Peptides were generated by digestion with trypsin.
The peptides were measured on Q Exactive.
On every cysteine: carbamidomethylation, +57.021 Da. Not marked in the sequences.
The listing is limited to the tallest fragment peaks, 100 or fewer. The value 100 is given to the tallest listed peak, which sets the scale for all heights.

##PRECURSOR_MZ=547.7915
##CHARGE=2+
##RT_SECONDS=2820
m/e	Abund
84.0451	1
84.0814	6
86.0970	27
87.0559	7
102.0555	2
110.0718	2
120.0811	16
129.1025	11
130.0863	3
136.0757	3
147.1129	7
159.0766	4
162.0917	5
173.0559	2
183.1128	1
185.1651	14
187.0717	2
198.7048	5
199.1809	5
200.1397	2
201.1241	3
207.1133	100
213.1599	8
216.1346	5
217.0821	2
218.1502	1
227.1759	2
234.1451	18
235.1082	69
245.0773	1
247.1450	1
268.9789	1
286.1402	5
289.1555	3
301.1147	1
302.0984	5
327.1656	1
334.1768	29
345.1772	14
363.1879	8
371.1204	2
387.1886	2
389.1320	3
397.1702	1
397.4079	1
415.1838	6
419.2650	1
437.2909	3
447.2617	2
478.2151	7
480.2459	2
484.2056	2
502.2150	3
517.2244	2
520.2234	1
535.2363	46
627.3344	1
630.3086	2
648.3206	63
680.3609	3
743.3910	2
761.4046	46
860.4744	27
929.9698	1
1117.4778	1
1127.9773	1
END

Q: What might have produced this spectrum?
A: SFVIIGDESK [0.99]

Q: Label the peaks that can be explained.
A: {"84.0451": "imm(E-H2O)", "84.0814": "imm(K-NH3)", "86.0970": "imm(L/I)", "102.0555": "imm(E)", "120.0811": "imm(F)", "129.1025": "y1-H2O", "130.0863": "y1-NH3", "147.1129": "y1", "173.0559": "int. GD", "185.1651": "int. VI-CO", "199.1809": "int. II-CO", "207.1133": "a2", "213.1599": "int. VI", "216.1346": "y2-H2O", "217.0821": "int. ES", "227.1759": "int. II", "234.1451": "y2", "235.1082": "b2", "245.0773": "int. DE", "247.1450": "int. FV", "286.1402": "int. IGD", "302.0984": "int. GDE", "334.1768": "b3", "345.1772": "y3-H2O", "363.1879": "y3", "389.1320": "int. GDES", "415.1838": "int. IGDE", "419.2650": "a4", "447.2617": "b4", "478.2151": "y4", "517.2244": "y5-H2O", "535.2363": "y5", "630.3086": "y6-H2O", "648.3206": "y6", "743.3910": "y7-H2O", "761.4046": "y7", "860.4744": "y8"}

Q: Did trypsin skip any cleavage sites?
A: None.

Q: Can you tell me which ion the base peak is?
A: m/z 207.1133 is assigned as a2, that is, the first 2 residues (SF), charge 1+, minus CO.

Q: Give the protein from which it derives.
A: Ribose-5-phosphate isomerase A (rpiA, A0A0B7H081, Treponema phagedenis), residues 129 to 138.